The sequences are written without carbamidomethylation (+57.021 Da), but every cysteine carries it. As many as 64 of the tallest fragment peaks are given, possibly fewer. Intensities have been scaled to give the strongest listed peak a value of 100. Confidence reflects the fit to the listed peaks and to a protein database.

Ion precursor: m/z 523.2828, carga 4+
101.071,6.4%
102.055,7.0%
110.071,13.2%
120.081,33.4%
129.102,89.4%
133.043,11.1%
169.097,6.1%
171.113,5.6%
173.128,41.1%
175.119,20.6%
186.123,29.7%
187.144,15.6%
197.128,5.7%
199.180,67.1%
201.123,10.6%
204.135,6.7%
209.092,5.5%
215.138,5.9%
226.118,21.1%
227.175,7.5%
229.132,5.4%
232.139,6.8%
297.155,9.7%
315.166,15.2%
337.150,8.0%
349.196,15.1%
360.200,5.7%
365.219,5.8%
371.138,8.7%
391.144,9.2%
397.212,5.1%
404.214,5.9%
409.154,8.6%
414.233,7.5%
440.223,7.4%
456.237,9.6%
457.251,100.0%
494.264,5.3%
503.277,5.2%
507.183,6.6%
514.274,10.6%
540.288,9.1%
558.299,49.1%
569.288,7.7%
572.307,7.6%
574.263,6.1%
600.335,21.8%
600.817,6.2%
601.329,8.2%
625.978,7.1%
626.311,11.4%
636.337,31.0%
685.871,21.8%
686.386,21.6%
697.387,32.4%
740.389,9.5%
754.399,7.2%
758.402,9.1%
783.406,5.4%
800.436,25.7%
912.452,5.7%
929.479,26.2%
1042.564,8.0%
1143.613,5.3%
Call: LIGKEVCFTIENKTPQGR, 0.99
PTMs: only the fixed ones
Formula: C91H152N26O28S
Monoisotopic mass: 2089.0990 Da
Mass error: +1.5 ppm
Bonds covered: 11 of 17
Organism: Homo sapiens
Interpreted peaks: {"imm(Q)": 101.07, "imm(E)": 102.06, "imm(F)": 120.08, "imm(C(cam))": 133.04, "internal IG": 171.11, "y1": 175.12, "internal GK": 186.12, "internal TI-CO": 187.14, "internal TI-H2O": 197.13, "a2": 199.18, "internal TI": 215.14, "internal PQ": 226.12, "b2": 227.18, "y4++": 229.13, "y2": 232.14, "internal GKE-H2O": 297.16, "internal GKE": 315.17, "y3": 360.20, "internal CFT-H2O": 391.14, "internal CFT": 409.15, "internal GKEV": 414.23, "y4-NH3": 440.22, "y8-H2O++": 456.24, "y4": 457.25, "y5-H2O": 540.29, "y5": 558.30, "y10++": 572.31, "y6": 686.39, "b13-NH3++": 758.40, "b7-NH3": 783.41, "b7": 800.44, "y8-NH3": 912.45, "y8": 929.48, "y9": 1042.56, "y10": 1143.61}

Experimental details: The sample originates from Homo sapiens. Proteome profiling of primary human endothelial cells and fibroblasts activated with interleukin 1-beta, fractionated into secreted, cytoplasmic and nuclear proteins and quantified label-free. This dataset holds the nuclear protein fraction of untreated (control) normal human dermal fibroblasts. Recorded for this sample: material: primary fibroblasts; treatment: untreated control; extract: nuclear protein fraction; method: LC-MS/MS Q Exactive, data-dependent, label-free. Protease: trypsin. Peptide fragmentation: HCD.